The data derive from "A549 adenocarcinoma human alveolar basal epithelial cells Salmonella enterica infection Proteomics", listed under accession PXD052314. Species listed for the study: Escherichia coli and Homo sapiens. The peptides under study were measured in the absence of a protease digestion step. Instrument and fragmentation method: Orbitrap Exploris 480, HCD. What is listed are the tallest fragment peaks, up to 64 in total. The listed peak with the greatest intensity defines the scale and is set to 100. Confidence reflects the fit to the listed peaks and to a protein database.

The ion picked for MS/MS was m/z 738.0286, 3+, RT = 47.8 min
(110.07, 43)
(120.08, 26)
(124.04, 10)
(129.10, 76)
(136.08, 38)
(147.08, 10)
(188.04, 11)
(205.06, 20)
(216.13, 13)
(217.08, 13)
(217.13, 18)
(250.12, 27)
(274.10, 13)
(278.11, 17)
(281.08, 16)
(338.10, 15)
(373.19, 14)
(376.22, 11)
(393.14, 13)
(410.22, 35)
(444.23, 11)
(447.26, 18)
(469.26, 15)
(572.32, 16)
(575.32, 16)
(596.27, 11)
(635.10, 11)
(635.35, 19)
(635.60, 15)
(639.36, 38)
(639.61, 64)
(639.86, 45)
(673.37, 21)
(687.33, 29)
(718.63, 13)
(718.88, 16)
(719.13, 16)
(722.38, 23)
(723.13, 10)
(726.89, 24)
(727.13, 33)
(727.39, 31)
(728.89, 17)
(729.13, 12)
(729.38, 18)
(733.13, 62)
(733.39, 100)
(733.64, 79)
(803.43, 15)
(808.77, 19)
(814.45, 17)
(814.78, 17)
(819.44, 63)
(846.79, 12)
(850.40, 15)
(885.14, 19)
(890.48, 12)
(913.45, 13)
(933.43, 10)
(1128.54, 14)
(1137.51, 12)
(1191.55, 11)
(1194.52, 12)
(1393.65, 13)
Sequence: SKGIHFQDYDTTPFQAKTQ - confident
Mods: none; Chemical formula: C99H146N26O32; Error: +2.0 ppm; Explained intensity: 27%; Protein: 15-hydroxyprostaglandin dehydrogenase [NAD(+)] (HPGD, P15428); Protein's organism: Homo sapiens; Measured neutral mass: 2211.064 Da
Matched peaks: 147.08 y1, 376.22 y3, 447.26 y4, 575.32 y5, 722.38 y6, 819.44 y7, 410.22 y7(2+), 216.13 b2, 913.45 b8, 1191.55 b10, 596.27 b10(2+), 1393.65 b12, 373.19 PFQ internal, 444.23 PFQA internal, 572.32 PFQAK internal, 673.37 PFQAKT internal, 110.07 immonium H, 120.08 immonium F, 136.08 immonium Y